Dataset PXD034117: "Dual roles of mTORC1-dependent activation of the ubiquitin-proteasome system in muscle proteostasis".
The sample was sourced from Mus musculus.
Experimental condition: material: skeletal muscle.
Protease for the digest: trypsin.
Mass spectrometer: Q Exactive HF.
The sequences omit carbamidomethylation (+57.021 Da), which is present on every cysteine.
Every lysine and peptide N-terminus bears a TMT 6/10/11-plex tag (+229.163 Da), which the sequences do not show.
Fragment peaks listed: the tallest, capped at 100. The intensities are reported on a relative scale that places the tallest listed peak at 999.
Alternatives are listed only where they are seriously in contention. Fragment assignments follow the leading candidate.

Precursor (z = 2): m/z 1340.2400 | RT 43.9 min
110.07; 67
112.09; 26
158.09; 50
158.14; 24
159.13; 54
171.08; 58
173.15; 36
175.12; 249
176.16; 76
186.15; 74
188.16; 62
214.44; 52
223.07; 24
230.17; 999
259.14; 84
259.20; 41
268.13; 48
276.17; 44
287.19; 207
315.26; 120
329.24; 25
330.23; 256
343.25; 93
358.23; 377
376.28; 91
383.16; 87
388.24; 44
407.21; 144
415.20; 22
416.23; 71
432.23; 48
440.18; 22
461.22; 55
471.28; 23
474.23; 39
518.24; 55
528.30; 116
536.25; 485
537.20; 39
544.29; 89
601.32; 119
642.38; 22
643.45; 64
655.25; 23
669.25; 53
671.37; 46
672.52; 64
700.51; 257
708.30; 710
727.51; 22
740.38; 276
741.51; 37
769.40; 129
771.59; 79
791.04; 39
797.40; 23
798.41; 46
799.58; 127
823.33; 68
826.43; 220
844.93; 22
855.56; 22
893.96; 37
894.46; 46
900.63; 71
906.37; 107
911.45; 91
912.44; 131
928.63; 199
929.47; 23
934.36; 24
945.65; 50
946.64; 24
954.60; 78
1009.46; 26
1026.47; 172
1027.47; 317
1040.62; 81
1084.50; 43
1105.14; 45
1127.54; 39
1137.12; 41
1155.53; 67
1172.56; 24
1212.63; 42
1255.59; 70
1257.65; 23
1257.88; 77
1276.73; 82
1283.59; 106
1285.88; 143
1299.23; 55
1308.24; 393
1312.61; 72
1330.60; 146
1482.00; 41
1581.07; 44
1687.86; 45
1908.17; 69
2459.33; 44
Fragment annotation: 112.09 (imm R-NH3); 158.09 (y1-NH3); 175.12 (y1); 230.17 (intact tag); 259.14 (y2-NH3); 276.17 (y2); 315.26 (a1); 343.25 (b1); 407.21 (y3); 518.24 (y4-H2O); 536.25 (y4); 672.52 (a2); 700.51 (b2); 708.30 (y6); 771.59 (a3); 791.04 (b8 2+); 799.58 (b3); 823.33 (y7); 855.56 (b9 2+); 900.63 (a4); 906.37 (y8-CH4SO); 928.63 (b4); 1257.88 (a5); 1285.88 (b5); 1308.24 (prec-CH4SO 2+); 1330.60 (y12-CH4SO); 1482.00 (b7); 1581.07 (b8); 1687.86 (y13-CH4SO); 1908.17 (b11-CH4SO)
Candidate peptides:
1. IKVEKPVVEM[Oxidation]DGDEMTR - 0.99
Mods: oxidation on M10 | Calculated mass: 2678.4592 Da | Precursor error: +2.3 ppm | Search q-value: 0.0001